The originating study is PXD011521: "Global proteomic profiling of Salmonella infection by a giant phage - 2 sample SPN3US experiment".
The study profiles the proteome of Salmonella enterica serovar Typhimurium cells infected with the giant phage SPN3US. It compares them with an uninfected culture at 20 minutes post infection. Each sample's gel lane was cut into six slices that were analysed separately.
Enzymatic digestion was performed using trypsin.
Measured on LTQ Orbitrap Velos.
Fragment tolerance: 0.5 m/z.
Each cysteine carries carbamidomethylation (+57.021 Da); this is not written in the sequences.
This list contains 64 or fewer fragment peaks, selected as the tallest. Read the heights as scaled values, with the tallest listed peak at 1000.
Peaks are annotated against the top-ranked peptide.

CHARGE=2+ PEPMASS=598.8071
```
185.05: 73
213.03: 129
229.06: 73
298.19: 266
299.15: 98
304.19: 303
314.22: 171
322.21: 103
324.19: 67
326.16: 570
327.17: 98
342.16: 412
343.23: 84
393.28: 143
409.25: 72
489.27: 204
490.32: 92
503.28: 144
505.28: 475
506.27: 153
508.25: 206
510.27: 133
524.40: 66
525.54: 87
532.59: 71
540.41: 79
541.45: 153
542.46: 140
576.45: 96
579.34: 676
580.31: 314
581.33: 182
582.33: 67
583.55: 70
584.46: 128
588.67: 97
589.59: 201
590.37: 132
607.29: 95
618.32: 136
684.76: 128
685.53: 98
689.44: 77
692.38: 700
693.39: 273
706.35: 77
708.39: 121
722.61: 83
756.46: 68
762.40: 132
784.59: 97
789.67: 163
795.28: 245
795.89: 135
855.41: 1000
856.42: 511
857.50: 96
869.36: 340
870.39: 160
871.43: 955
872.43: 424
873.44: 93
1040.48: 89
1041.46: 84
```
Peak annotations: 322.21 y_2 +FR, 393.28 y_3 +A, 508.25 y_4 +D, 579.34 y_5 +A, 692.38 y_6 +I, 855.41 y_7 +Y, 342.16 b_2 +[Acetyl]-IW, 505.28 b_3 +Y, 618.32 b_4 +I, 689.44 b_5 +A, 304.19 y_2-H2O, 324.19 b_2-H2O, 314.22 a_2, 506.27 b_3 isotope, 580.31 y_5 isotope, 693.39 y_6 isotope, 856.42 y_7 isotope
Rank 1: [Acetyl]-IWYIADAFR [85%]; or none of these [15%]
Modified residues: acetylation on the N-terminus | Chemical formula: C59H81N13O14 | Bonds covered: 6 of 8 | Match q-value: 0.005 | Observed mass: 1195.600 Da | Order taken from the database: I1-W2, F8-R9